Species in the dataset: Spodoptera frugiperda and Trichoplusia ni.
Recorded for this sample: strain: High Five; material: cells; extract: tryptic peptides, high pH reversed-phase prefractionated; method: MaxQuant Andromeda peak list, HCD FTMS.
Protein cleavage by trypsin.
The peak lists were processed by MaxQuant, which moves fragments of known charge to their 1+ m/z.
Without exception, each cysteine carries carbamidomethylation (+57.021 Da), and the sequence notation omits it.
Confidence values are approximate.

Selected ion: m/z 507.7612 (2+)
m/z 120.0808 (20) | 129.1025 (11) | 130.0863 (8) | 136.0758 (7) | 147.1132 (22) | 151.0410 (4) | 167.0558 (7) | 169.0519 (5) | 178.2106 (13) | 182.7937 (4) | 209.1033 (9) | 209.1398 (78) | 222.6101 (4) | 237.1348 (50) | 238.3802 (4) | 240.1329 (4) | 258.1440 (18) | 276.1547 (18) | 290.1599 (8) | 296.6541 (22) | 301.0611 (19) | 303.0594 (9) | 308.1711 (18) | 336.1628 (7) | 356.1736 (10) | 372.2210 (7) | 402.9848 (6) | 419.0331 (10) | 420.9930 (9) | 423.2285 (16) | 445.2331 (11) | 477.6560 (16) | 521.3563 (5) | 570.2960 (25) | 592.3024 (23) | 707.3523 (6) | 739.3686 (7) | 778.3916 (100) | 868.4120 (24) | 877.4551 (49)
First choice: HVAHFFEK - 0.99
Elemental formula: C49H67N13O11
Calculated monoisotopic mass: 1013.5083 Da
Backbone bonds with an ion: 7 of 7
What each peak is:
120.0808  immonium F
129.1025  y1-H2O
130.0863  y1-NH3
147.1132  y1
209.1033  AH internal
209.1398  a2
237.1348  b2
258.1440  y2-H2O
276.1547  y2
290.1599  b3-H2O
296.6541  b5++
308.1711  b3
356.1736  AHF internal
423.2285  y3
445.2331  b4
570.2960  y4
592.3024  b5
707.3523  y5
739.3686  b6
778.3916  y6
868.4120  b7
877.4551  y7